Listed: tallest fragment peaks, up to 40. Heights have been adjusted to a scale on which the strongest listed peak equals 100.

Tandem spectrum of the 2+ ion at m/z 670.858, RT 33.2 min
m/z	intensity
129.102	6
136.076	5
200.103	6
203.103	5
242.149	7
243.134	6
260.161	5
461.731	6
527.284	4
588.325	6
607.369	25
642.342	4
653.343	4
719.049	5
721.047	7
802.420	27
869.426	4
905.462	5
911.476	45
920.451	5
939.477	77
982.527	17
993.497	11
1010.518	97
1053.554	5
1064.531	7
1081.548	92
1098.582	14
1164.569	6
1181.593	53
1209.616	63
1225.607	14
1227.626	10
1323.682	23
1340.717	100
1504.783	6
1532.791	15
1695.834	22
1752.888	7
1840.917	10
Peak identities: int AQ = 200.103; y2-H2O+ = 242.149; y2-NH3+ = 243.134; y2+ = 260.161; b8-NH3++ = 461.731; y6+ = 653.343; b7+ = 802.420; y8-H2O+ = 869.426; b8+ = 939.477; y9-H2O+ = 982.527; b9-NH3+ = 993.497; b9+ = 1010.518; a10+ = 1053.554; b10-NH3+ = 1064.531; b10+ = 1081.548; b11+ = 1209.616; parent+ = 1340.717
Assignment: SPRLFSNHAAQL [very strong]
Modifications: none
Elemental formula: C59H93N19O17
Explained intensity: 64%
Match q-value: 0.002
Residues whose order the peaks leave open: S1-S6

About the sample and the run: Material from Homo sapiens was analysed. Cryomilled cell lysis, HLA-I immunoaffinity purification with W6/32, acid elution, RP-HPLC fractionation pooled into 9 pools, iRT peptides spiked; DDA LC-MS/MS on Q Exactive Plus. Recorded for this sample: strain: C1R.B*07:02; material: B-lymphoblastoid cells; genotype: transfected with HLA-B*07:02; treatment: uninfected; extract: HLA class I peptides immunopurified with W6/32 antibody; fraction: pool 7. The samples were not digested with a protease.